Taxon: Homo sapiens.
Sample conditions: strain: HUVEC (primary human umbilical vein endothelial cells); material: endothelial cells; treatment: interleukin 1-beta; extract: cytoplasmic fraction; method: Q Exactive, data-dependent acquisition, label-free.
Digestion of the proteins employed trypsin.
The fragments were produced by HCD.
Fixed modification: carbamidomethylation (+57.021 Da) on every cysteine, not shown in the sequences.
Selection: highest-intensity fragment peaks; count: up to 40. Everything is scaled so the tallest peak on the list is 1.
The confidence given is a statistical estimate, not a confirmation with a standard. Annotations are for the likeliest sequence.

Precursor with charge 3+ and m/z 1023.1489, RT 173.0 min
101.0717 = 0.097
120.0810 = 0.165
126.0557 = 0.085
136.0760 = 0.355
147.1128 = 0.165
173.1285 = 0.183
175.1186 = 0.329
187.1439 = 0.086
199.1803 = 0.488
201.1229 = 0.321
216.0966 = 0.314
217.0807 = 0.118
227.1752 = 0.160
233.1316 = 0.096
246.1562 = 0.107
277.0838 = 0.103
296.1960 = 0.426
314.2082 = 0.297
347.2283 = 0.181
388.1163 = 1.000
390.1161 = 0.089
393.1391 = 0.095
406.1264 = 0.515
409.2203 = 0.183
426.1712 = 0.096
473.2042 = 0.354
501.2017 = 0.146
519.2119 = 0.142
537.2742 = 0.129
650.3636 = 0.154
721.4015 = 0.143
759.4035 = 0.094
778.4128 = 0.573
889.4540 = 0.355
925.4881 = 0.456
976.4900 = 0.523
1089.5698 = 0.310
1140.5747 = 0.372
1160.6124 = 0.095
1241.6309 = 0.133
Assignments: 175.1186: y1, 246.1562: y2, 409.2203: y3, 537.2742: y4, 650.3636: y5, 721.4015: y6, 778.4128: y7, 925.4881: y8, 1140.5747: y10, 1241.6309: y11, 406.1264: b3, 519.2119: b4, 388.1163: b3-18, 501.2017: b4-18, 216.0966: internal SQ, 277.0838: internal EM[Oxidation], 393.1391: internal YGGD, 101.0717: imm. Q, 120.0810: imm. F, 136.0760: imm. Y
Best match: EEM[Oxidation]IVATSQTSQYGGDLTNTFGAIQYAR
Confidence: 90%
PTMs: oxidation on M3
Formula: C131H203N35O48S
Monoisotopic mass: 3066.4240 Da
Protein: Integrin alpha-2 (ITGA2, P17301)
Position in protein: 233-260
Organism: Homo sapiens
Measured neutral mass: 3066.425 Da